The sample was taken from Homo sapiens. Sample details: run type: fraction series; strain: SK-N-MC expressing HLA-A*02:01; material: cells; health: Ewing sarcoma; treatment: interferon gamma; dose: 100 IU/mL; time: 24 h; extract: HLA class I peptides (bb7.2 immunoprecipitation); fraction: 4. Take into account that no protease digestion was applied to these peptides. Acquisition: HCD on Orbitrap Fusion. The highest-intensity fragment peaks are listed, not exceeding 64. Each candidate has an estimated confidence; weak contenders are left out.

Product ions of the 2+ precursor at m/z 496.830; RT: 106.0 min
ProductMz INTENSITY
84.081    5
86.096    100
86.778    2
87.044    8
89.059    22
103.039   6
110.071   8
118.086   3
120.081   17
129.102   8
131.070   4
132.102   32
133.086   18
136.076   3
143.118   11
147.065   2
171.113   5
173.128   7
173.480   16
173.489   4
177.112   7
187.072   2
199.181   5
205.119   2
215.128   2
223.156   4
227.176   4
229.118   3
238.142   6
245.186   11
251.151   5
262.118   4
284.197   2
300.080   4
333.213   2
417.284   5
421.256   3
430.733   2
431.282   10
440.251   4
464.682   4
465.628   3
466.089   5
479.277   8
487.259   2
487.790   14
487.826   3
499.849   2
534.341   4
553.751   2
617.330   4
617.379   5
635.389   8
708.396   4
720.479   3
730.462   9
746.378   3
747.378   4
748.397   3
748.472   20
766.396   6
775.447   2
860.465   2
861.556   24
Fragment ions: y1 = 132.102, y2 = 245.186, b2 = 171.113, b3 = 284.197, b4 = 421.256, b5 = 534.341, b6 = 635.389, b7 = 748.472, b8 = 861.556, b8++ = 431.282, y2-H2O = 227.176, b6-H2O = 617.379, b7-H2O = 730.462, a2 = 143.118, a7 = 720.479, prec-H2O++ = 487.826, int(LH-CO) = 223.156, int(LH) = 251.151, imm L/I = 86.096, imm H = 110.071
Putative IDs:
1. GLLHLTLLL (near certain)
Modified residues: none; Formula: C48H85N11O11; Monoisotopic mass: 991.6430 Da; Intensity explained: 53%; Bonds covered: 7 of 8; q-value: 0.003; Protein's organism: Homo sapiens; Order taken from the database: G1-L2